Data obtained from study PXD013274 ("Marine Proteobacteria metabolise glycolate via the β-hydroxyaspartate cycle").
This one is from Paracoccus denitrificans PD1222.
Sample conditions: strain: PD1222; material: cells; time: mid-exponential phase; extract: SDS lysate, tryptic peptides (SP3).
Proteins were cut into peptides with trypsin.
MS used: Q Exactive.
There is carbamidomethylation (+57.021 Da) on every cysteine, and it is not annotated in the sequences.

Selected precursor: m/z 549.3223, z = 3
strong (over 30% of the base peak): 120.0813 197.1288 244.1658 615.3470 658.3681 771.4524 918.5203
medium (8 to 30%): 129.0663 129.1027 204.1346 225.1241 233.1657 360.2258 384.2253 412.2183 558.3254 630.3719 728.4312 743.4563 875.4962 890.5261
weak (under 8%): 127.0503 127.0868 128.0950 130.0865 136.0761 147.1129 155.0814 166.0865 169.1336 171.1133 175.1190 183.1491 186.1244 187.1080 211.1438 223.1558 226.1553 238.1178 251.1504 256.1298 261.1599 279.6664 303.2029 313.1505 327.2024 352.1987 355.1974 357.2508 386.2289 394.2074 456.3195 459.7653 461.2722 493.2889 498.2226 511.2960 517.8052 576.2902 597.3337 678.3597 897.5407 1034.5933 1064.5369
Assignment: RPLGSFLFLGPTGVGK
Assignment confidence: more likely than not
Close rivals: RPIGSFLFLGPTGVGK (less likely)
Measured neutral mass: 1644.945 Da
Ions assigned, taking the likeliest candidate:
mz,ion
147.1129,y1
204.1346,y2
303.2029,y3
360.2258,y4
461.2722,y5
558.3254,y6
279.6664,y6^2
615.3470,y7
728.4312,y8
875.4962,y9
511.2960,b5
658.3681,b6
771.4524,b7
386.2289,b7^2
918.5203,b8
459.7653,b8^2
129.1027,y1-18
130.0865,y1-17
186.1244,y2-18
187.1080,y2-17
597.3337,y7-18
175.1190,b3-18^2
493.2889,b5-18
630.3719,a6
743.4563,a7
890.5261,a8
127.0868,GP-28 internal
155.0814,GP internal
171.1133,LG internal
183.1491,PL-28 internal
211.1438,PL internal
233.1657,FL-28 internal
238.1178,GPT-18 internal
256.1298,GPT internal
261.1599,FL internal
313.1505,GPTG internal
355.1974,PLGS internal
412.2183,PTGVG internal
120.0813,imm(F)